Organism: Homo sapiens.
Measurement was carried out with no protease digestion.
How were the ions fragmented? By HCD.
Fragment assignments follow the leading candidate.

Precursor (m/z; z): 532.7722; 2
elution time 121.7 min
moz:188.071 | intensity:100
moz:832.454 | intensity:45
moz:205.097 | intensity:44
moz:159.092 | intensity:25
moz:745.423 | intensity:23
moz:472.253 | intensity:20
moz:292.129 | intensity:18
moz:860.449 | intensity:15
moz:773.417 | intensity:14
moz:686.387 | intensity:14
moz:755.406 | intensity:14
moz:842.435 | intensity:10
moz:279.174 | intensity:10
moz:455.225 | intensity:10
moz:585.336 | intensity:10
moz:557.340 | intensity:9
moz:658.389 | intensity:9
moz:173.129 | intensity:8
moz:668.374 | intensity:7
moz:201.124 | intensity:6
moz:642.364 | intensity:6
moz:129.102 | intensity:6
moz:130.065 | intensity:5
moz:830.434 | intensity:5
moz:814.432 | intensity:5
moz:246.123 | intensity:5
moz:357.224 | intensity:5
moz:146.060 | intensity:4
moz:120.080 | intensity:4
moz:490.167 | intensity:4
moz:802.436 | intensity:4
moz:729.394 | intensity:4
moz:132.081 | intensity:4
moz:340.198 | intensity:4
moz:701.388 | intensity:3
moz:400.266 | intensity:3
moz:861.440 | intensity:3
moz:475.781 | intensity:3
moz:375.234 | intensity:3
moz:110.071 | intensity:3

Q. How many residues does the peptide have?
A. A total of 9 residues.

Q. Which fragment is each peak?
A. 205.097 [y1+ +W], 292.129 [y2+ +S], 201.124 [b2+ +SL], 357.224 [b3+ +R], 472.253 [b4+ +D], 585.336 [b5+ +I], 686.387 [b6+ +T], 773.417 [b7+ +S], 860.449 [b8+ +S], 340.198 [b3-NH3+], 455.225 [b4-NH3+], 668.374 [b6-H2O+], 755.406 [b7-H2O+], 842.435 [b8-H2O+], 173.129 [a2+], 557.340 [a5+], 658.389 [a6+], 745.423 [a7+], 832.454 [a8+], 159.092 [immonium W]

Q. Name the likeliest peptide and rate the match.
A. {"SLRDITSSW": 0.99}

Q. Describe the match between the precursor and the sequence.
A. The calculated m/z equals 532.7722; accordingly, the error equals 0.0 ppm.

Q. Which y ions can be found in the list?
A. y1 and y2.